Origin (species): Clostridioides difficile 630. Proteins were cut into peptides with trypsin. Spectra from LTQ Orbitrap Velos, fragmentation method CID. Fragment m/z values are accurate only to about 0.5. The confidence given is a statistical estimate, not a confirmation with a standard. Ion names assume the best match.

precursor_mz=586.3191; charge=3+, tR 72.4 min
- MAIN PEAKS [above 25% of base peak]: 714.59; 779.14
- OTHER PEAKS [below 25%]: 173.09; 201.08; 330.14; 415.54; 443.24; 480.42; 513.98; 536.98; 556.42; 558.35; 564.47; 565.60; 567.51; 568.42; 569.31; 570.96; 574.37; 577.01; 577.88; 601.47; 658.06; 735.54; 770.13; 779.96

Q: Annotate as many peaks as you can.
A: y(8)^2 = 536.98, y(9)^2 +E = 601.47, y(10)^2 +L = 658.06, y(11)^2 +I = 714.59, y(12)^2 +E = 779.14, b(2) +SL = 201.08, b(3) +E = 330.14, b(4) +I = 443.24, b(5) +L = 556.42, y(12)-H2O^2 = 770.13, a(2) = 173.09

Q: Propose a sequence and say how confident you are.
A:
- SLEILELEQEEIRR: 99%